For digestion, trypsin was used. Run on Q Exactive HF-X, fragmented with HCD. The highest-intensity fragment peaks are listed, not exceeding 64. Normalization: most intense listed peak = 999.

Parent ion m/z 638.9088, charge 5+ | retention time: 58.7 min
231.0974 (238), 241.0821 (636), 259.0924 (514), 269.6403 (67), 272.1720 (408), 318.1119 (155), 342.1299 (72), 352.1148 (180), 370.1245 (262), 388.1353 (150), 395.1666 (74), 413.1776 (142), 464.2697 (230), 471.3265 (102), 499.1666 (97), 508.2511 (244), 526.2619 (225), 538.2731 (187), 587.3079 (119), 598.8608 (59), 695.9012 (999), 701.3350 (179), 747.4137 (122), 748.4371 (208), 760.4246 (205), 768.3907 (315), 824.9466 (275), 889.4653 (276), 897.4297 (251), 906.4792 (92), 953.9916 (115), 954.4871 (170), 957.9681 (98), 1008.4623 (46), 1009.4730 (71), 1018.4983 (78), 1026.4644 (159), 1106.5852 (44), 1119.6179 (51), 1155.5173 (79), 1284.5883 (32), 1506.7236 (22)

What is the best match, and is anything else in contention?
  STHSLLEEEEEEEEEPPRILLYHEPR | 0.99

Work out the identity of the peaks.
m/z 272.1720: y2
m/z 538.2731: y4
m/z 269.6403: y4^2+
m/z 701.3350: y5
m/z 695.9012: y11^2+
m/z 464.2697: y11^3+
m/z 760.4246: y12^2+
m/z 824.9466: y13^2+
m/z 889.4653: y14^2+
m/z 953.9916: y15^2+
m/z 1018.4983: y16^2+
m/z 413.1776: b4
m/z 526.2619: b5
m/z 768.3907: b7
m/z 897.4297: b8
m/z 1026.4644: b9
m/z 1155.5173: b10
m/z 395.1666: b4-H2O
m/z 508.2511: b5-H2O
m/z 1008.4623: b9-H2O
m/z 231.0974: internal EE-CO
m/z 241.0821: internal EE-H2O
m/z 259.0924: internal EE
m/z 370.1245: internal EEE-H2O
m/z 388.1353: internal EEE
m/z 954.4871: y15^2+ iso1

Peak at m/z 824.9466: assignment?
The ion y13^2+ accounts for m/z 824.9466: the last 13 residues (EEPPRILLYHEPR), charge 2+.

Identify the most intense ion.
m/z 695.9012: y11^2+, the last 11 residues (PPRILLYHEPR), charge 2+.

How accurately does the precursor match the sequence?
The computed m/z is 638.9093; the error is therefore -0.8 ppm.

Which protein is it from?
PWWP domain-containing DNA repair factor 3A (Pwwp3a, Q6DID5), residues 354 to 379.